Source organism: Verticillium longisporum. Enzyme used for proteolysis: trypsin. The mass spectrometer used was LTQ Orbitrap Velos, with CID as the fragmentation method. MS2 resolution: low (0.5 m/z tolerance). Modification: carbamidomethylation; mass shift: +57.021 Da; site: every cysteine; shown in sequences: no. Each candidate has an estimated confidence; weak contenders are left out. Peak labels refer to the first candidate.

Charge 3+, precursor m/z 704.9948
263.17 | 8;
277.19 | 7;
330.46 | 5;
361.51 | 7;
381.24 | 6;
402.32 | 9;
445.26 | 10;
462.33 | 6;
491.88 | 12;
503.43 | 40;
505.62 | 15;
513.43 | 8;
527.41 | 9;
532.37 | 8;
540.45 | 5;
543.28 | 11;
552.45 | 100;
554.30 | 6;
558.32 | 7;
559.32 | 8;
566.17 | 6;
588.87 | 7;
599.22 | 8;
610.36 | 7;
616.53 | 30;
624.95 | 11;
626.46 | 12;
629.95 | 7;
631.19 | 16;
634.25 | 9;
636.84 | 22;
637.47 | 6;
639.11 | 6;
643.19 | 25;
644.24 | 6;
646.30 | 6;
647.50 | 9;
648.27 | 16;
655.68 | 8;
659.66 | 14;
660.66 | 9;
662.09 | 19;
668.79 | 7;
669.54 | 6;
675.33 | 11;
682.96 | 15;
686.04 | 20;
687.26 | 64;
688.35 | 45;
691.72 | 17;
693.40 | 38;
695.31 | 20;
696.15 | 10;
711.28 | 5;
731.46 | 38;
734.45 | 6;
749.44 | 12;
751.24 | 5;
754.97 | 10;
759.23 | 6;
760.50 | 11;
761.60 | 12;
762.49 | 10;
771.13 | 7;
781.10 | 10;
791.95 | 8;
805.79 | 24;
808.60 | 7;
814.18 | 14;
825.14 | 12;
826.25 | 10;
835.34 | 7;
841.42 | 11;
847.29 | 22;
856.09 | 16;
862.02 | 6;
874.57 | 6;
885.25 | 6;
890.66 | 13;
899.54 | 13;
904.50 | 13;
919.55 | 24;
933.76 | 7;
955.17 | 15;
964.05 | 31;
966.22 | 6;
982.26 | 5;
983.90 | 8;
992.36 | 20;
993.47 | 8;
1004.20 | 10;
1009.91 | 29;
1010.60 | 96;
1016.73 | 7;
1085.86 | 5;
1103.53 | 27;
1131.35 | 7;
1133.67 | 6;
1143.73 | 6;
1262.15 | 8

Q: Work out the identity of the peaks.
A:
m/z 402.32: y3 +NIR
m/z 503.43: y4 +T
m/z 616.53: y5 +I
m/z 731.46: y6 +D
m/z 919.55: y8 +GM
m/z 1103.53: y10 +PS
m/z 552.45: y10^2
m/z 634.25: y11^2 +Y
m/z 754.97: y13^2 +NK
m/z 899.54: y15^2 +EC
m/z 964.05: y16^2 +E
m/z 643.19: y16^3
m/z 445.26: b4
m/z 847.29: b7 +CNK
m/z 1010.60: b8 +Y
m/z 554.30: b9^2 +P
m/z 626.46: b11^2 +SG
m/z 691.72: b12^2 +M
m/z 749.44: b13^2 +D
m/z 805.79: b14^2 +I
m/z 682.96: b12-H2O^2
m/z 904.50: b16-H2O^2

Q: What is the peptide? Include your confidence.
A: {"SVEECNKYPSGMDITNIR": "99%"}

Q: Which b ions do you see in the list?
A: b4, b7, b8, b9, b11, b12, b13 and b14.

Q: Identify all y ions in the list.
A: y3, y4, y5, y6, y8, y10, y11, y13, y15 and y16.